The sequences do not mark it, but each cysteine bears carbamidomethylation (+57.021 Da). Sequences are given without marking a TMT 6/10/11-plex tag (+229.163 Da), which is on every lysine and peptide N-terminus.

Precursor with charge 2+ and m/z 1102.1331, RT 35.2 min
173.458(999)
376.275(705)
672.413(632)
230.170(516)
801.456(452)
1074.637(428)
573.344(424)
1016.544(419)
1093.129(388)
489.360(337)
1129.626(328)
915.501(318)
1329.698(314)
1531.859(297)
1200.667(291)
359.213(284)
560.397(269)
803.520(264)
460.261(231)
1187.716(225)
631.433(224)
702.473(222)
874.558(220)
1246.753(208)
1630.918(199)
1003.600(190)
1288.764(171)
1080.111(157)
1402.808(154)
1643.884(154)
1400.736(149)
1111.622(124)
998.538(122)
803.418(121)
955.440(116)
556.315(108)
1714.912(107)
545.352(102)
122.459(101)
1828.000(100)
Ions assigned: 230.170 -> cleaved tag, 359.213 -> b1, 376.275 -> y1, 460.261 -> b2, 489.360 -> y2, 545.352 -> a3, 560.397 -> y3, 573.344 -> b3, 631.433 -> y4, 672.413 -> b4, 702.473 -> y5, 801.456 -> b5, 803.520 -> y6, 874.558 -> y7, 915.501 -> b6, 998.538 -> b7-H2O, 1003.600 -> y8, 1016.544 -> b7, 1074.637 -> y9, 1093.129 -> precursor-H2O++, 1111.622 -> b8-H2O, 1129.626 -> b8, 1187.716 -> y10, 1200.667 -> b9, 1288.764 -> y11, 1329.698 -> b10, 1400.736 -> b11, 1402.808 -> y12, 1531.859 -> y13, 1630.918 -> y14, 1643.884 -> b14, 1714.912 -> b15, 1828.000 -> b16
Suggested sequence: ETLVENTIAEATAAAIK
Reliability: high
Error: +0.2 ppm
Species: Homo sapiens
Precursor neutral mass: 2202.252 Da

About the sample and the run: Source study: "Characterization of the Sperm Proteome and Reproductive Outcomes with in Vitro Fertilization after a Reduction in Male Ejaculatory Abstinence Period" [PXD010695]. The sample was sourced from Homo sapiens. Experimental condition: material: sperm from semen; clinical group: normal. The protease used was trypsin. Mass spectrometer: Orbitrap Fusion. Fragmentation method: HCD.